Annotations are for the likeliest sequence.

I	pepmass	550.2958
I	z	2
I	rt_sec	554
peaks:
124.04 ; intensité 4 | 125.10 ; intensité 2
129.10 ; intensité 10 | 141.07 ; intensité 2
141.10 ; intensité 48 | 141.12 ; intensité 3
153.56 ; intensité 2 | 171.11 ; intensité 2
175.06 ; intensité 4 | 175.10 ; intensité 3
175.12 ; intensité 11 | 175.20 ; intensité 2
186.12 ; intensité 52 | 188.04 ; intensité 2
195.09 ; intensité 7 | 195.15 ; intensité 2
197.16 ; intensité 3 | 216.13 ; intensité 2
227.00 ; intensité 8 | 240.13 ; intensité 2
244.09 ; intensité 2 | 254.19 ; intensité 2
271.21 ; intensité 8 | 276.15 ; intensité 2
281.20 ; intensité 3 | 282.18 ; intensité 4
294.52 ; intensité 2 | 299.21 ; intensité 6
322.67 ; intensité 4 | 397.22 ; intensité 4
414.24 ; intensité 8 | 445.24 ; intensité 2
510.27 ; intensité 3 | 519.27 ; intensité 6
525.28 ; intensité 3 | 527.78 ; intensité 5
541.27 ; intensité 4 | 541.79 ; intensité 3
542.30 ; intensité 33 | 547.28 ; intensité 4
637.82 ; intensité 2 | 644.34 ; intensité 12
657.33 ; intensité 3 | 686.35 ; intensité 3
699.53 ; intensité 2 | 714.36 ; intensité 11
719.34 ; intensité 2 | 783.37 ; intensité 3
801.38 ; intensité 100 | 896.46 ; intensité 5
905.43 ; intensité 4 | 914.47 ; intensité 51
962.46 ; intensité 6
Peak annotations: [(175.12, "y1 +R"), (414.24, "y4 +PAA"), (542.30, "y5 +Q"), (657.33, "y6 +D"), (714.36, "y7 +G"), (801.38, "y8 +S"), (914.47, "y9 +L"), (299.21, "b2 +K(+57.02)L"), (686.35, "b6"), (397.22, "y4-NH3"), (525.28, "y5-NH3"), (783.37, "y8-H2O"), (896.46, "y9-H2O"), (281.20, "b2-H2O"), (282.18, "b2-NH3"), (271.21, "a2"), (541.79, "parent-NH3^2"), (240.13, "int. PAA"), (244.09, "int. DQ")]
Ranking: {"K(+57.02)LSGDQPAAR": "65%", "(+57.02)-KLSGDQPAAR": "20%"}
Too few site-determining ions to place the modification firmly.
Organism: Homo sapiens

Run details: Organism: Homo sapiens. Sample conditions: treatment: bait: KAT6A-P300 fusion. The sample was digested using trypsin. The instrument was Orbitrap Exploris 480, and the fragmentation method was HCD.